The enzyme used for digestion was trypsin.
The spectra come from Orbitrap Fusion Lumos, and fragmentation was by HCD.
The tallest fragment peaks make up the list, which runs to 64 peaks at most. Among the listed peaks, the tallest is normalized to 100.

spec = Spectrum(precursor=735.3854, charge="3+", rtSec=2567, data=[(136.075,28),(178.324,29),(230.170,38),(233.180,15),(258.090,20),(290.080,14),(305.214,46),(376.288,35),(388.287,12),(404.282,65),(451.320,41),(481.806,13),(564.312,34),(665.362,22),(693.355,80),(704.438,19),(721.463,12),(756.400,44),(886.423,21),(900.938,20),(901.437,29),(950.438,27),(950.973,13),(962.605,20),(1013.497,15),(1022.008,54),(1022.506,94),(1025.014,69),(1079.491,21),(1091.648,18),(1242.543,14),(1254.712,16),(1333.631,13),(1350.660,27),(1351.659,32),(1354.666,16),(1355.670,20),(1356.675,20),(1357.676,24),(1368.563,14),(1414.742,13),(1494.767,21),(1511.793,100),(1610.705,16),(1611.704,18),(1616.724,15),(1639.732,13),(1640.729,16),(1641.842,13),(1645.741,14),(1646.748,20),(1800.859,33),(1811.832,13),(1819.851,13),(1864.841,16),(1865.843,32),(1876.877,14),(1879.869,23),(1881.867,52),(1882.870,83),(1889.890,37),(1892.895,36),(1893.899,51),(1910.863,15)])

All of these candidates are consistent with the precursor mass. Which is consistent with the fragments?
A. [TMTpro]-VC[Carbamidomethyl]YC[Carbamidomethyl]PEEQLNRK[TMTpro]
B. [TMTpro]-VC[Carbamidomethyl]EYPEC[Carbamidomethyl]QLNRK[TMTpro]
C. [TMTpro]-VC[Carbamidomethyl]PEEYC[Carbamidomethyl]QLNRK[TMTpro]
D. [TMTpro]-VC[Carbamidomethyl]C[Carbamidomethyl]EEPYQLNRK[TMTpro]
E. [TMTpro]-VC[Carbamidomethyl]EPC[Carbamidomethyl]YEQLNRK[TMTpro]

It's E: [TMTpro]-VC[Carbamidomethyl]EPC[Carbamidomethyl]YEQLNRK[TMTpro]. The matched b and y ions number 10 for A, 12 for B, 10 for C, 10 for D and 16 for E.

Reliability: secure
Fragment matches:
* 136.075 = Imm-Y
* 305.214 = cleaved tag
* 376.288 = a1
* 404.282 = b1
* 451.320 = y1
* 481.806 = y5 2+
* 564.312 = b2
* 665.362 = a3
* 693.355 = b3
* 704.438 = y3-NH3
* 721.463 = y3
* 756.400 = y9 2+
* 900.938 = y11 2+
* 901.437 = y11 2+ 13C
* 950.438 = b5
* 962.605 = y5
* 1091.648 = y6
* 1242.543 = b7
* 1254.712 = y7
* 1414.742 = y8
* 1494.767 = y9-NH3
* 1511.793 = y9
* 1800.859 = y11